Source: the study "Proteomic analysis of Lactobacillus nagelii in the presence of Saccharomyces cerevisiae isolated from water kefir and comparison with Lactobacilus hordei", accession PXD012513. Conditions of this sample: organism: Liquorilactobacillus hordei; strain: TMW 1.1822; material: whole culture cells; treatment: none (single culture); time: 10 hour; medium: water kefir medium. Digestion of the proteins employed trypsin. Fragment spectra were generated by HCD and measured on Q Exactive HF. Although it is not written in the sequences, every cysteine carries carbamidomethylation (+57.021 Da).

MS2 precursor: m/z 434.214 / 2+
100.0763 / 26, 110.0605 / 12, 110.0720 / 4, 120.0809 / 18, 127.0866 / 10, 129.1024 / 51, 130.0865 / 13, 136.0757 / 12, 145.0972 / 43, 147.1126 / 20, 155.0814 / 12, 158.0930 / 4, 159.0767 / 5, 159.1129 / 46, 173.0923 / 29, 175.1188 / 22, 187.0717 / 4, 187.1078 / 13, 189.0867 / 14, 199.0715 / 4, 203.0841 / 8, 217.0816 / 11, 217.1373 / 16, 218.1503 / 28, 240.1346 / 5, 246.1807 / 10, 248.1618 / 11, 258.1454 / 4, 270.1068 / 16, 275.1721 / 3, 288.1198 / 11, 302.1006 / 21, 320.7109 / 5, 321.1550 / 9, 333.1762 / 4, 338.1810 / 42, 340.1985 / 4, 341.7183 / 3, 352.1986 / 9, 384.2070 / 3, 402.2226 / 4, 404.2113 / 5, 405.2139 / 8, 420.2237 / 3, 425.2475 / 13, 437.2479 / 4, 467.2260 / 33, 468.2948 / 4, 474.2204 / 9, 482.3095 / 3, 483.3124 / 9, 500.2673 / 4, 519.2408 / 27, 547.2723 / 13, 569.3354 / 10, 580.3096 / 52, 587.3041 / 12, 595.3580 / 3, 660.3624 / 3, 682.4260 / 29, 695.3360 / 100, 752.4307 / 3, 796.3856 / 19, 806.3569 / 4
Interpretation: ATDLEYR (confident, 99%)
PTMs: none | Formula: C37H58N10O14 | Backbone bonds with an ion: 6 of 6 | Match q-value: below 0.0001 | From protein: DNA mismatch repair protein MutS (mutS, A0A3Q8CSI7) | Location: 512-518 | Protein's organism: Liquorilactobacillus hordei | Measured neutral mass: 866.413 Da | Order not shown by the fragments: none
Labelled peaks: 695.3360 is y5, 580.3096 is y4, 145.0972 is a2, 338.1810 is y2, 467.2260 is y3, 173.0923 is b2, 175.1188 is y1, 796.3856 is y6, 270.1068 is b3-18, 189.0867 is internal TD-28, 136.0757 is immonium Y, 155.0814 is b2-18, 217.0816 is internal TD, 288.1198 is b3, 321.1550 is y2-17, 158.0930 is y1-17, 199.0715 is internal TD-18